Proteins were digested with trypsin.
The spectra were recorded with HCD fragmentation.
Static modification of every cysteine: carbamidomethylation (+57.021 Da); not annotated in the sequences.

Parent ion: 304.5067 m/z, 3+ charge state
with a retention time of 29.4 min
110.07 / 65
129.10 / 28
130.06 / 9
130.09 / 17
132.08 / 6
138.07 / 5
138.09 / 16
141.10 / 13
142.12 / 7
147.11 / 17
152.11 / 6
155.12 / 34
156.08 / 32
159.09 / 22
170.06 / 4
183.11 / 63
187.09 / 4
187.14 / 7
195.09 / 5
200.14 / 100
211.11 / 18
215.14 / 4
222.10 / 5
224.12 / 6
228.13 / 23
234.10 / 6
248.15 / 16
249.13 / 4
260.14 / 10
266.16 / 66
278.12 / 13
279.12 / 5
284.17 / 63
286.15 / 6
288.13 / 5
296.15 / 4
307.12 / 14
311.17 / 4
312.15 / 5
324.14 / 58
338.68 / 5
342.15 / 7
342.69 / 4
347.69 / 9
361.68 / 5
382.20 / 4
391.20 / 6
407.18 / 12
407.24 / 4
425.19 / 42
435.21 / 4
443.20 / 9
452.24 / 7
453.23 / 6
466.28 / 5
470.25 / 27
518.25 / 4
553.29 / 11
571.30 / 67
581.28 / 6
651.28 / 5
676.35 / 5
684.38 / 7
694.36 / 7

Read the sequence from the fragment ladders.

At charge 3+, a precursor m/z of 304.5067 gives a neutral mass of 910.498 Da.

The y ions, taken from the C-terminus, build up from water plus a proton (19.018):
y1 147.11: +128.09 = K
y2 284.17: +137.06 = H
y3 470.25: +186.08 = W
y4 571.30: +101.05 = T
y5 684.38: +113.08 = L/I
Step from the last y ion to MH+: 227.13 = a gap (could be A + R, or L/I + N, or Q + V, in either order)

Partial sequence: <227.13>LTWHK. Each L may be isoleucine.

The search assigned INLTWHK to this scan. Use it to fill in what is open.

227.13: IN, 227.127 by calculation
Whole peptide: calculated 910.502 Da, measured 910.498.

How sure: 99%
Ions assigned: 110.07 is imm. H, 129.10 is y1-H2O, 130.09 is y1-NH3, 147.11 is y1, 159.09 is imm. W, 187.14 is internal-LT-CO, 200.14 is a2, 211.11 is b2-NH3, 215.14 is internal-LT, 228.13 is b2, 260.14 is internal-TW-CO, 266.16 is y2-H2O, 284.17 is y2, 286.15 is y4++, 288.13 is internal-TW, 296.15 is internal-WH-CO, 324.14 is internal-WH, 342.69 is y5++, 391.20 is y6-NH3++, 407.18 is internal-TWH-H2O, 425.19 is internal-TWH, 452.24 is y3-H2O, 470.25 is y3, 553.29 is y4-H2O, 571.30 is y4, 684.38 is y5